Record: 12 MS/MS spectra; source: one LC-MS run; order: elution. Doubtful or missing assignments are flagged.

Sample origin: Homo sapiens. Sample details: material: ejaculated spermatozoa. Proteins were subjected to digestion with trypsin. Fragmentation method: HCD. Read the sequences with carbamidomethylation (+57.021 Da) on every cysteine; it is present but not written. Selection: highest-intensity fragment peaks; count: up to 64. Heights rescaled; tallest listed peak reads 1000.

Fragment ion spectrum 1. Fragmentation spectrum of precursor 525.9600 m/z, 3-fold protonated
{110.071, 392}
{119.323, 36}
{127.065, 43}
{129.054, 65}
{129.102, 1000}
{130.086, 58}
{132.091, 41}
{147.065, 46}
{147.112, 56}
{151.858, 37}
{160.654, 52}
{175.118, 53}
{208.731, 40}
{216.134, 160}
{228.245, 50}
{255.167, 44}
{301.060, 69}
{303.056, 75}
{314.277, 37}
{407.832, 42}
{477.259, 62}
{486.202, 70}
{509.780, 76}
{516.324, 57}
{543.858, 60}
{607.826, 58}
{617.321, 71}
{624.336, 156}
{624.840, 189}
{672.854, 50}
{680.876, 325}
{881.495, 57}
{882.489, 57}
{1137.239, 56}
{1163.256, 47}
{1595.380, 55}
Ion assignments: y1-H2O (129.10) | imm(H) (110.07) | y11²⁺ (680.88) | y10²⁺ M+1 (624.84) | b2 (216.13) | y10²⁺ (624.34) | y8²⁺ (509.78) | y1-NH3 (130.09) | y4 (516.32) | y7 (881.50) | y1 (147.11)
Putative peptide: SKLTQHHEVNVRK
Estimated confidence: almost certain

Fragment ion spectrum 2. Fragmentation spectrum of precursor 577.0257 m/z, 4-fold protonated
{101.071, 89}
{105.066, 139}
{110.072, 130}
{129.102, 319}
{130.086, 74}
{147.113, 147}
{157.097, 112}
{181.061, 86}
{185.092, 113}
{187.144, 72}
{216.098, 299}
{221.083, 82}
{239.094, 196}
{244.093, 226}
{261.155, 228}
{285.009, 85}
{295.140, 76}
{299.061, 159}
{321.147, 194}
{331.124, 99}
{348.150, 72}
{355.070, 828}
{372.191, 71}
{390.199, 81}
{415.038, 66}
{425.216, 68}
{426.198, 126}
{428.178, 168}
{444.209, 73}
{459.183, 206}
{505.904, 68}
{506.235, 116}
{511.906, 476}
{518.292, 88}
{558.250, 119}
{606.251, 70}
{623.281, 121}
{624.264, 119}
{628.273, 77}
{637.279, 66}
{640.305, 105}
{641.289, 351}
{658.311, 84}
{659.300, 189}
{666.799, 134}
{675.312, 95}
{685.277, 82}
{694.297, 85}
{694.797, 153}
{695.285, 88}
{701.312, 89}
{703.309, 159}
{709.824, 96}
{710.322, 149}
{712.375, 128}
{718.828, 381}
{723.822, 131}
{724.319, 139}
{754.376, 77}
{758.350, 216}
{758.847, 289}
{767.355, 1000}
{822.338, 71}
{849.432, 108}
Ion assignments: y13²⁺ (767.36) | y13³⁺ (511.91) | y12²⁺ (718.83) | b6-H2O (641.29) | y1-H2O (129.10) | b2 (216.10) | y13-NH3²⁺ (758.85) | y2 (261.16) | int(QN[Deamidated]) (244.09) | y13-H2O²⁺ (758.35) | b4 (459.18) | b6 (659.30) | int(PSQD) (428.18) | y12-NH3²⁺ (710.32) | y1 (147.11) | y11-NH3²⁺ (666.80) | imm(H) (110.07) | y6 (712.38) | b5 (558.25) | int(PS) (185.09) | int(PS-CO) (157.10) | y7 (849.43) | b3 (331.12) | y12-H2O²⁺ (709.82) | y11²⁺ (675.31) | imm(Q) (101.07) | y4 (518.29) | int(PSQDQE) (685.28) | y3 (390.20) | b7-H2O (754.38) | y1-NH3 (130.09) | int(N[Deamidated]QVT) (444.21) | y3-H2O (372.19) | y7²⁺ (425.22)
Putative peptide: SQN[Deamidated]QVTIPSQDQEHGHKENK
Estimated confidence: highly likely
Runners-up: SQNQ[Deamidated]VTIPSQDQEHGHKENK (less likely)

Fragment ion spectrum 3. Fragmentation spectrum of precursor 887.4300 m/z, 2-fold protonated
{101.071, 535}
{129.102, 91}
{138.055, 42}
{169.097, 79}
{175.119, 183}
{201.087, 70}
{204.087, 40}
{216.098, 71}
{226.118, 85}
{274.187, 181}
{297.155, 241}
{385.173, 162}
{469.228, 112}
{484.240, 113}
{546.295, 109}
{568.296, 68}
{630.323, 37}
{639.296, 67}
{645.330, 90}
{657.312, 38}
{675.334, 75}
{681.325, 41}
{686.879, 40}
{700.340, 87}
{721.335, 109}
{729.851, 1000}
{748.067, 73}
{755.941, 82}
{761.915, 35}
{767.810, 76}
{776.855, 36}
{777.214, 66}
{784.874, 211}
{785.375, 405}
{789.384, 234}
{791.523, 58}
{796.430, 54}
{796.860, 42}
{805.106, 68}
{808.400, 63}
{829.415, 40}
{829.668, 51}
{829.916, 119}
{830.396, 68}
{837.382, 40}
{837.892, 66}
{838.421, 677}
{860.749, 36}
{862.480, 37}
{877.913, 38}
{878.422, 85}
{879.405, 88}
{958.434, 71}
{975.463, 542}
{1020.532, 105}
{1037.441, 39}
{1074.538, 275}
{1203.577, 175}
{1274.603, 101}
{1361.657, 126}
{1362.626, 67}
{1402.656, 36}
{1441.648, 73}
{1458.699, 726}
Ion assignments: y12²⁺ (729.85) | y12 (1458.70) | y7 (975.46) | imm(Q) (101.07) | y13-NH3²⁺ (785.38) | y8 (1074.54) | b3-H2O (297.16) | y6 (789.38) | y13-H2O²⁺ (784.87) | y1 (175.12) | y9 (1203.58) | int(PSAE) (385.17) | y11 (1361.66) | int(PSAEV) (484.24) | y4 (546.30) | y12-NH3²⁺ (721.34) | y10 (1274.60) | int(QP) (226.12) | precursor-NH3²⁺ (878.42) | b2-H2O (169.10) | y5 (675.33) | y12-NH3 (1441.65) | int(SQ) (216.10) | y7-NH3 (958.43) | int(AE) (201.09) | y11²⁺ (681.33) | y14²⁺ (837.38) | precursor-H2O²⁺ (877.91)
Putative peptide: VSQPSAEVWNENKER with an M+1 precursor
Estimated confidence: highly likely

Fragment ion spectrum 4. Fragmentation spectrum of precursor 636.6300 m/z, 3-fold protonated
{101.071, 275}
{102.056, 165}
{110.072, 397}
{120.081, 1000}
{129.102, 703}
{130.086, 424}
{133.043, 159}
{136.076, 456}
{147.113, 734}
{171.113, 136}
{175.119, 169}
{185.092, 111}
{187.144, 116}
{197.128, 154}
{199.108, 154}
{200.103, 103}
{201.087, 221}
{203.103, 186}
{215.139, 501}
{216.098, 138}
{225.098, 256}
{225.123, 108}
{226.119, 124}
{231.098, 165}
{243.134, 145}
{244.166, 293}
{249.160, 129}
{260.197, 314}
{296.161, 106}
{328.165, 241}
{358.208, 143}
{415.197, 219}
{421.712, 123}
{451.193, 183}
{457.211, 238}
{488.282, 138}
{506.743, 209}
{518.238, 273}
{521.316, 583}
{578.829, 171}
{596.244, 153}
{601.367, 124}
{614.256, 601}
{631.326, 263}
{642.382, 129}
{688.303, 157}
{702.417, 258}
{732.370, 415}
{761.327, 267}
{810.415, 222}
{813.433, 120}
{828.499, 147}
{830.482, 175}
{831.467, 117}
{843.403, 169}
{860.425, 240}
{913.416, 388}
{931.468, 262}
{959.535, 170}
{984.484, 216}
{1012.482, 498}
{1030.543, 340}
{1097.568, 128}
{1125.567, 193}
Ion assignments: imm(F) (120.08) | y1 (147.11) | y1-H2O (129.10) | b5 (614.26) | int(TL) (215.14) | imm(Y) (136.08) | y1-NH3 (130.09) | y6 (732.37) | imm(H) (110.07) | y2 (244.17) | imm(Q) (101.07) | y4 (518.24) | b6 (761.33) | y5 (631.33) | y8 (931.47) | b2 (225.10) | y7 (860.43) | b4 (451.19) | y7-NH3 (843.40) | imm(E) (102.06) | imm(C(cam)) (133.04) | int(TL-H2O) (197.13) | b5-H2O (596.24) | y3 (358.21) | int(SQ) (216.10) | y7-H2O²⁺ (421.71) | int(TL-CO) (187.14) | int(SP) (185.09) | int(QA) (200.10)
Putative peptide: HSPEYFSQAQTLCNPK with an M+1 precursor
Estimated confidence: highly likely

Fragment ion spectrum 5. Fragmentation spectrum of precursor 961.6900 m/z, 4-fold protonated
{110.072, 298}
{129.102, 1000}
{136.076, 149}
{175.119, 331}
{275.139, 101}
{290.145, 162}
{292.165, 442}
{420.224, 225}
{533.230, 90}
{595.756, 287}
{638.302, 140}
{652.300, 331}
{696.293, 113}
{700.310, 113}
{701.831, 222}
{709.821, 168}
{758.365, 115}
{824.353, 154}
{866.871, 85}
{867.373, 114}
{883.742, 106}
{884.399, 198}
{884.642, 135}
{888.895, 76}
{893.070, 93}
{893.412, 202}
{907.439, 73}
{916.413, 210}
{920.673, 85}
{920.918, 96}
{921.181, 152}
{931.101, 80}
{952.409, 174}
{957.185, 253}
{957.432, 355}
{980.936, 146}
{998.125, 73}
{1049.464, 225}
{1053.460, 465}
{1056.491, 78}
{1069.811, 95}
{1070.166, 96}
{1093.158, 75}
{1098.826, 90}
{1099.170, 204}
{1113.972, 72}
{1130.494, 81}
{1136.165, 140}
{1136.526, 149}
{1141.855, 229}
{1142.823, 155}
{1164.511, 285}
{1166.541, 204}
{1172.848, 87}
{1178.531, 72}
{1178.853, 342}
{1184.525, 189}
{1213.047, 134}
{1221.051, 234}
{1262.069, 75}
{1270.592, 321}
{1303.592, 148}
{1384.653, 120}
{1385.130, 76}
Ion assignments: y8 (1053.46) | b2 (292.17) | precursor-NH3⁴⁺ M+1 (957.43) | y1 (175.12) | b11²⁺ (652.30) | b22²⁺ (1270.59) | imm(H) (110.07) | b10²⁺ (595.76) | y19²⁺ (1164.51) | precursor-NH3⁴⁺ (957.19) | y20²⁺ (1221.05) | y29³⁺ (1141.86) | y17²⁺ (1049.46) | b3 (420.22) | b12²⁺ (701.83) | y15²⁺ (916.41) | y28³⁺ M+1 (1099.17) | y9 (1166.54) | b23³⁺ M+1 (893.41) | y30³⁺ (1184.53) | y7 (952.41) | y11²⁺ (709.82) | y2 (290.15) | y6 (824.35) | imm(Y) (136.08) | b11 (1303.59) | y16²⁺ (980.94) | b12-H2O (1384.65) | b13²⁺ (758.37) | y14²⁺ M+1 (867.37) | y5 (696.29) | b4²⁺ (275.14) | y31⁴⁺ M+1 (920.92) | y27³⁺ (1069.81) | b23³⁺ (893.07) | y4 (533.23) | y28³⁺ (1098.83) | y14²⁺ (866.87) | y31⁴⁺ (920.67) | b22-NH3²⁺ (1262.07) | y18²⁺ (1113.97)
Putative peptide: YKQESSESHNIVITEHEVAQDDHLTQQYNEDR with an M+1 precursor
Estimated confidence: more likely than not
Runners-up: YKQESSESHN[Deamidated]IVITEHEVAQDDHLTQQYNEDR (less likely)

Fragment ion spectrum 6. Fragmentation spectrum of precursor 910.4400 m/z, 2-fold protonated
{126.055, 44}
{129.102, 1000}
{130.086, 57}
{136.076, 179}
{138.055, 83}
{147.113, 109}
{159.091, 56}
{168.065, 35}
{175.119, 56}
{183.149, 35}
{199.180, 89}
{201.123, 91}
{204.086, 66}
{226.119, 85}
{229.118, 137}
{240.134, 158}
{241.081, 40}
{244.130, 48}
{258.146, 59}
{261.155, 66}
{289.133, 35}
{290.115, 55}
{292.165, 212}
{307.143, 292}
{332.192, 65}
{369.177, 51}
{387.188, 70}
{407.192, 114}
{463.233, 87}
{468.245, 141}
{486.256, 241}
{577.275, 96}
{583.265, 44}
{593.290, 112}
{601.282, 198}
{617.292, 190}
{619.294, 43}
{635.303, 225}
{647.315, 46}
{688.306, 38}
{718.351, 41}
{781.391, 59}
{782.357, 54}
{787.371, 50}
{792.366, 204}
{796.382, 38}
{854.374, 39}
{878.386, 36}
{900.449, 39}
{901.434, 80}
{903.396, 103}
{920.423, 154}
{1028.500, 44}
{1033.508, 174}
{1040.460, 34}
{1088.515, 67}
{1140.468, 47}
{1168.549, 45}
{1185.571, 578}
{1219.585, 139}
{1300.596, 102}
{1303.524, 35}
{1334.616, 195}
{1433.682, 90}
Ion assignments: y1-H2O (129.10) | y2 (307.14) | b4 (486.26) | y7 (792.37) | b5 (601.28) | y11 (1334.62) | y9 (1033.51) | y8 (920.42) | b4-H2O (468.25) | y10 (1219.59) | y1 (147.11) | y8-NH3 (903.40) | y5 (577.28) | y12 (1433.68) | y4 (463.23) | precursor-H2O²⁺ (901.43) | b3 (387.19) | y13²⁺ (781.39) | y1-NH3 (130.09) | imm(W) (159.09) | y2-NH3 (290.12) | b3-H2O (369.18) | b8 (1028.50) | b5-H2O (583.27) | b2-H2O (241.08) | b7 (900.45) | y6-NH3 (688.31) | y2-H2O (289.13)
Putative peptide: [Acetyl]-SEKVDWLQSQNGVCK
Estimated confidence: almost certain
Further peaks fit a co-eluting peptide: EVYKDPPLCAWEANK (2+), giving b2 (229.12) | y2 (261.16) | y3 (332.19) | b5 (635.30) | y5 (647.32) | y6 (718.35) | y7 (878.39) | y9 (1088.52) | y10 (1185.57) | y11 (1300.60)

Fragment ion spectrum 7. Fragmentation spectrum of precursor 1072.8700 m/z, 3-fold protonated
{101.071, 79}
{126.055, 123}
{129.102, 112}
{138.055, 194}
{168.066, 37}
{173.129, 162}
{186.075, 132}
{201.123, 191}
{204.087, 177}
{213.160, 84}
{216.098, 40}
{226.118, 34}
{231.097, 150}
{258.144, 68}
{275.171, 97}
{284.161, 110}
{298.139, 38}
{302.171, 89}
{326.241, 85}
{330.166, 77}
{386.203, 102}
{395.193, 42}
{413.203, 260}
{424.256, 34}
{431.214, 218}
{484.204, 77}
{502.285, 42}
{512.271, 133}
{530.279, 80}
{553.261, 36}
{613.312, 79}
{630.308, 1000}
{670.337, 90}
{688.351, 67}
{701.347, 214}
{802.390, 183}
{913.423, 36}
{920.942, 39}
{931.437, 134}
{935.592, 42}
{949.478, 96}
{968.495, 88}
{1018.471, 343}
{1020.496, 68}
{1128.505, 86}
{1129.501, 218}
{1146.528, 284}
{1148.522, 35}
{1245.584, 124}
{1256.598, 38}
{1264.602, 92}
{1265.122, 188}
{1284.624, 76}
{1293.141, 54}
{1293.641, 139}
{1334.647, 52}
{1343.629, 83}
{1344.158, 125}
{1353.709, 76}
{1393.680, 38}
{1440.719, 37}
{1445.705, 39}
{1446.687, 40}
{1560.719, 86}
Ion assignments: y5 (630.31) | y9 (1018.47) | y10 (1146.53) | b4-H2O (413.20) | y10-NH3 (1129.50) | b4 (431.21) | y6 (701.35) | b2 (201.12) | y7 (802.39) | a2 (173.13) | int(TE) (231.10) | b25²⁺ (1293.64) | y8 (931.44) | b5-H2O (512.27) | y11 (1245.58) | y1-H2O (129.10) | b3-H2O (284.16) | y3-H2O (386.20) | y2 (275.17) | b7-H2O (670.34) | b3 (302.17) | y14 (1560.72) | y10-H2O (1128.51) | int(LV) (213.16) | b5 (530.28) | b6-H2O (613.31) | imm(Q) (101.07) | int(TEV) (330.17) | int(PEEQ) (484.20) | b13 (1353.71) | b25-H2O²⁺ (1284.62) | y2-NH3 (258.14) | b7 (688.35) | y24²⁺ (1293.14) | y25-H2O²⁺ (1334.65) | a5 (502.29) | int(SQ) (216.10) | b18-NH3²⁺ (920.94) | y13 (1445.71) | int(APE) (298.14) | y8-H2O (913.42) | int(PPTK) (424.26)
Putative peptide: SLTEVTGPPTKLESSQDSLVQSETAPEEQK with an M+1 precursor
Estimated confidence: highly likely
Runners-up: SLTEVTGPPTKLESSQ[Deamidated]DSLVQSETAPEEQK (less likely)

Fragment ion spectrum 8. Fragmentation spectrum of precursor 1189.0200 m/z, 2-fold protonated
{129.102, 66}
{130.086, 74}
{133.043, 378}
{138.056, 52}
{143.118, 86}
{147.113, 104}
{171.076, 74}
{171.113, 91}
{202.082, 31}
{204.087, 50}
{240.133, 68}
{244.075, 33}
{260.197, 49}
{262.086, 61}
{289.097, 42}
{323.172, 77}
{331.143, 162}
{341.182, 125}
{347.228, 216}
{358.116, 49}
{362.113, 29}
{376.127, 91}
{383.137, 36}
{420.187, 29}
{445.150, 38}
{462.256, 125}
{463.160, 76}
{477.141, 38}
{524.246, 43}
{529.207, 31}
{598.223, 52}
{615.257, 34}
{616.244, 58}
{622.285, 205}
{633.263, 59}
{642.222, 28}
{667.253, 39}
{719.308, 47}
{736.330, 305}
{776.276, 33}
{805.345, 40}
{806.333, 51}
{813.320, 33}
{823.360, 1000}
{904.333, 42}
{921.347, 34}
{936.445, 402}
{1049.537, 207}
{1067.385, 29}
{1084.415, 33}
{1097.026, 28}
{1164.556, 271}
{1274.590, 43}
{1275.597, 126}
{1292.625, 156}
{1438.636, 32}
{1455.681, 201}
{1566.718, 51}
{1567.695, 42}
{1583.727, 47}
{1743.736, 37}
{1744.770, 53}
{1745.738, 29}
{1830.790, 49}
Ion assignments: y7 (823.36) | y8 (936.45) | imm(C(cam)) (133.04) | y6 (736.33) | y10 (1164.56) | y3 (347.23) | y9 (1049.54) | y5 (622.29) | y12 (1455.68) | b3 (331.14) | y11 (1292.63) | y11-NH3 (1275.60) | y4 (462.26) | y1 (147.11) | b2 (171.11) | int(CTN) (376.13) | a2 (143.12) | int(CTNS) (463.16) | y1-NH3 (130.09) | y1-H2O (129.10) | int(CT) (262.09) | b6 (633.26) | b6-NH3 (616.24) | y13-NH3 (1566.72) | y7-NH3 (806.33) | y2 (260.20) | int(CTN-H2O) (358.12) | y15 (1830.79) | y13 (1583.73) | y6-NH3 (719.31) | y11-H2O (1274.59) | int(CQ) (289.10) | b8-NH3 (904.33) | y7-H2O (805.35) | int(SNCD) (477.14) | b6-H2O (615.26) | b8 (921.35) | b9 (1084.42) | int(CT-H2O) (244.08) | b7-NH3 (776.28) | y12-NH3 (1438.64) | b5-NH3 (529.21) | int(NS) (202.08) | int(QYQ) (420.19) | b9-NH3 (1067.39) | int(NSC) (362.11)
Putative peptide: GLCTNSCQYQDLLSNCDSLK with an M+1 precursor
Estimated confidence: highly likely

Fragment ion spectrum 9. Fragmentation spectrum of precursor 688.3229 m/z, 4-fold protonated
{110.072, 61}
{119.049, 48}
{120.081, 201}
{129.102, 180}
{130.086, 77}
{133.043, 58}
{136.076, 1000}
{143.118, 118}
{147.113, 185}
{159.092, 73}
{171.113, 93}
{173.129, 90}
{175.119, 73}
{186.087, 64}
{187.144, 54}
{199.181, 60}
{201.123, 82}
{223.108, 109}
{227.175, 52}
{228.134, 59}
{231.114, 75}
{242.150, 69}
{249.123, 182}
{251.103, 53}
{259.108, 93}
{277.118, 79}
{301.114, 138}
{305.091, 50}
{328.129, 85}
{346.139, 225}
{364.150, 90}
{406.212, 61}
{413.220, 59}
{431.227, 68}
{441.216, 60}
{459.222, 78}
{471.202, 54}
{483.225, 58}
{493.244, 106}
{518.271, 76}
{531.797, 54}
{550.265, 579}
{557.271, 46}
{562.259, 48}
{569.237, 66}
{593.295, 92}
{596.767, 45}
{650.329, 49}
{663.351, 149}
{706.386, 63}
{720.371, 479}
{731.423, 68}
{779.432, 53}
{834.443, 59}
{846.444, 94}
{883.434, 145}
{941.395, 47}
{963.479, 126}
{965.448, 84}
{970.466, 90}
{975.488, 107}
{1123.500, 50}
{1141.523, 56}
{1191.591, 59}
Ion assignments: imm(Y) (136.08) | y5 (550.27) | y7 (720.37) | b3-H2O (346.14) | imm(F) (120.08) | y1 (147.11) | a2 (249.12) | y1-H2O (129.10) | y6 (663.35) | y8 (883.43) | int(GL-CO) (143.12) | int(YS-CO) (223.11) | y4 (493.24) | b2-H2O (259.11) | int(GL) (171.11) | b3 (364.15) | int(SL-CO) (173.13) | y9 (970.47) | int(SL) (201.12) | b2 (277.12) | b4-H2O (459.22) | y1-NH3 (130.09) | int(PPCVD) (569.24) | y3 (406.21) | int(GLG) (228.13) | imm(C(cam)) (133.04) | int(YS) (251.10) | int(GSC) (305.09)
Putative peptide: EFSLPPCVDEKDVTYSYGLGSCVK
Estimated confidence: highly likely

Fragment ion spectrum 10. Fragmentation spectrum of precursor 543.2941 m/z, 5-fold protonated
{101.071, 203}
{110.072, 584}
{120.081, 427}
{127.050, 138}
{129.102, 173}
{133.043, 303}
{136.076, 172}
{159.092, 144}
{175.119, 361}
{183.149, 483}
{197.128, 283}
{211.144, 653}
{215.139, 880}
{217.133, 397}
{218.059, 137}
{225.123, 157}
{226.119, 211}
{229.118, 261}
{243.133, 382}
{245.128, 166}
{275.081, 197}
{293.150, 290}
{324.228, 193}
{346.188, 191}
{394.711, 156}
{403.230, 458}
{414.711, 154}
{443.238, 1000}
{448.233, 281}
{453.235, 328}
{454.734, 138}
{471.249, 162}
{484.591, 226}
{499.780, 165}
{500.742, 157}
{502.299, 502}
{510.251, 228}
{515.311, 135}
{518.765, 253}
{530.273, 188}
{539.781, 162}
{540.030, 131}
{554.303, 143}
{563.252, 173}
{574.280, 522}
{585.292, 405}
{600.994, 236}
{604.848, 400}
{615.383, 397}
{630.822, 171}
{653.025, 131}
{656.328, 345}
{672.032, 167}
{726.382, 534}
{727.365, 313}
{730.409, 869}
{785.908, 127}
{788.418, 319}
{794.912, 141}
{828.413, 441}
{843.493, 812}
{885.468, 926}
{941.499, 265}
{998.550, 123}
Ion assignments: y7²⁺ (443.24) | y7 (885.47) | imm(H) (110.07) | b10²⁺ (574.28) | imm(F) (120.08) | y10²⁺ (604.85) | a2 (217.13) | y1 (175.12) | y6 (788.42) | b9²⁺ (510.25) | imm(Q) (101.07) | int(PLL) (324.23) | y5²⁺ (346.19) | b11²⁺ (630.82) | b2 (245.13) | y8²⁺ (499.78) | y6²⁺ (394.71) | y4 (554.30) | y8 (998.55)
Putative peptide: FPIDHSPPQQLPFPLLPPHHIER
Estimated confidence: almost certain

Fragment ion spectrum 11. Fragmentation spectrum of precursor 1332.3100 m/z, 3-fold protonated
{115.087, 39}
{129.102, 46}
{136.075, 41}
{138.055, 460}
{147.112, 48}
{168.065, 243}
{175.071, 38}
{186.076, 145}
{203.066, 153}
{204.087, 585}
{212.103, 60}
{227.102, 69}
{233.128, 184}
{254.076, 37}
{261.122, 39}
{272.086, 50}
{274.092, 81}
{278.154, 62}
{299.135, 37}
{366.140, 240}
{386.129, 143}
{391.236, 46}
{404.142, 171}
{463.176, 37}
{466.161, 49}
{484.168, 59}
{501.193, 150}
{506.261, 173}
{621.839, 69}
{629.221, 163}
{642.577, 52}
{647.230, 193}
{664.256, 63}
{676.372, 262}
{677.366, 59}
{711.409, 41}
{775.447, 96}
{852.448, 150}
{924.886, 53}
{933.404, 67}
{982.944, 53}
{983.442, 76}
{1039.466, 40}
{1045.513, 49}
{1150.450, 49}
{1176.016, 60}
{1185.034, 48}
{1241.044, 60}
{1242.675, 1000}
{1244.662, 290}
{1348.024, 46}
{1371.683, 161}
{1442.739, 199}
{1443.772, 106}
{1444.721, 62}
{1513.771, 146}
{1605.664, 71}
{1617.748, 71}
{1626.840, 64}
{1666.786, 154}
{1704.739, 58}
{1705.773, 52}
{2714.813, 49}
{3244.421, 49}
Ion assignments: y11 (1242.68) | y6 (676.37) | y13 (1442.74) | b6-NH3 (647.23) | y4 (506.26) | b4 (404.14) | b2 (203.07) | b5 (501.19) | y14 (1513.77) | b4-H2O (386.13) | y7 (775.45) | int(EP) (227.10) | y11²⁺ (621.84) | b6 (664.26) | y2 (278.15) | b21-NH3²⁺ (1176.02) | b22²⁺ (1241.04) | int(NP) (212.10) | b5-NH3 (484.17) | y12-H2O²⁺ (677.37) | b3-H2O (272.09) | y1 (147.11) | y3 (391.24) | y1-H2O (129.10) | imm(Y) (136.08) | y2-NH3 (261.12) | a2 (175.07) | int(SNP) (299.14)
Putative peptide: DSSNPYPNFNFNISHQGDYAVLAAEPELQVGIDIMK with an M+1 precursor
Estimated confidence: highly likely

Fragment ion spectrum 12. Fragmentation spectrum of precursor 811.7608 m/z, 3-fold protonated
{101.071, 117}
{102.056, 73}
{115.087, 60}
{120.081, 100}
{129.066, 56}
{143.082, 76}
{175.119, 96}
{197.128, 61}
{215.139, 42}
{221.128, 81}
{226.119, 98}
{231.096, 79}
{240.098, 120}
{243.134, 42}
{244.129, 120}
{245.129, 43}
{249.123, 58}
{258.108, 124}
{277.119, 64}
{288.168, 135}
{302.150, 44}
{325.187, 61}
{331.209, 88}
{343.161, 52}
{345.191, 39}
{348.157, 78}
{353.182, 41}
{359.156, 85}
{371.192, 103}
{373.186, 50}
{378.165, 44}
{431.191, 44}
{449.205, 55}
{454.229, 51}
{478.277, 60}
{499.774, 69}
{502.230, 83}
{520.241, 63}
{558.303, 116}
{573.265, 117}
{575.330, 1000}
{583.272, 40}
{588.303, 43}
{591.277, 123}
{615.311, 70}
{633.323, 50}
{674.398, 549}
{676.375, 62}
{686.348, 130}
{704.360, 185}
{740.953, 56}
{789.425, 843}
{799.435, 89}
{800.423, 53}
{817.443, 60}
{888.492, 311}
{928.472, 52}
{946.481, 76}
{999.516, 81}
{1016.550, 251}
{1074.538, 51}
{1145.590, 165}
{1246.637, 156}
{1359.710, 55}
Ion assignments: y5 (575.33) | y7 (789.43) | y6 (674.40) | y8 (888.49) | y9 (1016.55) | b7 (704.36) | y10 (1145.59) | y11 (1246.64) | y5²⁺ (288.17) | b7-H2O (686.35) | int(EQ) (258.11) | b6 (591.28) | b3 (244.13) | int(EQ-H2O) (240.10) | imm(Q) (101.07) | b6-H2O (573.27) | y5-NH3 (558.30) | int(LEQ) (371.19) | imm(F) (120.08) | b3-H2O (226.12) | y1 (175.12) | b8-H2O (799.44) | y3 (331.21) | int(TEQ) (359.16) | b5-H2O (502.23) | y9-NH3 (999.52) | int(TF-CO) (221.13) | int(TE) (231.10) | int(FEA) (348.16) | b9 (946.48) | b2 (143.08) | imm(E) (102.06) | y11-NH3²⁺ (615.31) | y9-H2O²⁺ (499.77) | int(FE) (277.12) | b5 (520.24) | int(VP) (197.13) | a2 (115.09) | y4 (478.28) | b8 (817.44) | int(TF) (249.12) | int(ATFE) (449.21) | b9-H2O (928.47) | int(QVD) (343.16) | b10 (1074.54) | b4-H2O (373.19) | int(TFE) (378.17) | int(PFG) (302.15) | int(PF) (245.13) | int(LE) (243.13) | int(LT) (215.14) | int(LEQ-H2O) (353.18)
Putative peptide: AATFEALLEQLTEQVDVPFGVR
Estimated confidence: almost certain